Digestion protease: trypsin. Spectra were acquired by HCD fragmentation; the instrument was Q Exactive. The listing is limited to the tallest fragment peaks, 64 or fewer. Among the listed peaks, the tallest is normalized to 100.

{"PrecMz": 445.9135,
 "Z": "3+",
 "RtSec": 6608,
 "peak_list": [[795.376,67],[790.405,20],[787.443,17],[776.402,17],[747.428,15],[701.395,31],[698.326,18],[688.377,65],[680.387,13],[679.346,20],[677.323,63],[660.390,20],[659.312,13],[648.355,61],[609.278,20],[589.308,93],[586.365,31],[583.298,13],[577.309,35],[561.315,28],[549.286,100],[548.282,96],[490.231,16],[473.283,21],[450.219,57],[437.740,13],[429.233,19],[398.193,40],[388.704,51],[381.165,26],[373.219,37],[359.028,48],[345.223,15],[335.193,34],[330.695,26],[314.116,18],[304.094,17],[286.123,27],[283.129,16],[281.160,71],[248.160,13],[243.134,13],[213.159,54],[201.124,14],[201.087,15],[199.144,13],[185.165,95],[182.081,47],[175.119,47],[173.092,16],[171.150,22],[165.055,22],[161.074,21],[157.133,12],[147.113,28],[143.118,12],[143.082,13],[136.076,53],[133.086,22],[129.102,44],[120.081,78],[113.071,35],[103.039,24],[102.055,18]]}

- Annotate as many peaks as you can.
  y1+ +K at 147.113, y2+ +T at 248.160, y3+ +S at 335.193, y4+ +D at 450.219, y5+ +V at 549.286, y6+ +V at 648.355, y7+ +V at 747.428, b5+ at 589.308, b6+ +V at 688.377, b7+ +V at 787.443, y1-H2O+ at 129.102, a5+ at 561.315, imm(F) at 120.081

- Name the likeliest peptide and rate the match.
  ADRFVVVVDSTK, almost certain, 99%